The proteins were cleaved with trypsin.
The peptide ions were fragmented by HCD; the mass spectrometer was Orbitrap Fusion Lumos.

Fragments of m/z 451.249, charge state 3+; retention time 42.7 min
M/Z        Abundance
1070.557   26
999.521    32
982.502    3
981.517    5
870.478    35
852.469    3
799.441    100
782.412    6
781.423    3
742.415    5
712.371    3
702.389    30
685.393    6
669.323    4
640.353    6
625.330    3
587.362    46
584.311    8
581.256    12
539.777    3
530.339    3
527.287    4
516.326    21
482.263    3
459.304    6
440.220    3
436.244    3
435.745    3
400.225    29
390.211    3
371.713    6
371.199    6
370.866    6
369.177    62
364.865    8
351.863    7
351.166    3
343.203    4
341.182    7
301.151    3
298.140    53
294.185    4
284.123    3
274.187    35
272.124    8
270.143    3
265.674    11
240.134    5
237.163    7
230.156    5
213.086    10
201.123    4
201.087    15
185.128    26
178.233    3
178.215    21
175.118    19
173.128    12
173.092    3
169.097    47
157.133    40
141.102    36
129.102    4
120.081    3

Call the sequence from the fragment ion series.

The precursor at m/z 451.249, charge 3+, has a neutral mass of 1350.725 Da.

y series | from C-terminus | start H2O + H+ (19.018):
y1 175.118: +156.100 = R
y2 274.187: +99.069 = V
y ion 516.326: +242.139 = a mass that would fit E + L/I, or K + N
y ion 587.362: +71.036 = A
y ion 702.389: +115.027 = D
y ion 799.441: +97.052 = P
y ion 870.478: +71.037 = A
y ion 999.521: +129.043 = E
y ion 1070.557: +71.036 = A
MH+ - last y ion: 281.18 = a stretch that the mass alone does not identify

With a proton (1.007) as the starting point, the b ladder from the N-terminus reads:
b2 185.128: +184.121 = a mass that would fit A + L/I
b ion 482.263: +297.135 = a stretch that the mass alone does not identify

Joining the ladders at b 185.128 and y 1070.557: 97.05 = P

That gives {184.121}PAEAPDA{242.139}VR; these steps do not settle the rest.

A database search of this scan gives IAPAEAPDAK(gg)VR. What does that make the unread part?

184.121: IA, 184.121 by calculation
242.139: K(gg), 242.138 by calculation
Peptide mass: 1350.726 Da (calculated).

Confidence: 99%
Interpreted peaks: y1 +R (175.118); y2 +V (274.187); y3 +K(gg) (516.326); y4 +A (587.362); y4++ (294.185); y5 +D (702.389); y6 +P (799.441); y6++ (400.225); y7 +A (870.478); y7++ (435.745); y8 +E (999.521); y9 +A (1070.557); y10++ +P (584.311); b2 +IA (185.128); b5 +PAE (482.263); b10++ (539.777); y6-H2O (781.423); y6-NH3 (782.412); y7-H2O (852.469); y8-H2O (981.517); y8-NH3 (982.502); a2 (157.133); int. AP-CO (141.102); int. AP (169.097); int. AE-CO (173.092); int. AE (201.087); int. PD (213.086); int. APA (240.134); int. AEA (272.124); int. APD (284.123); int. PAE (298.140); int. APAE (369.177); int. PAEAPD (581.256); int. PDAK(gg)V (625.330); y7++ isotope (436.244)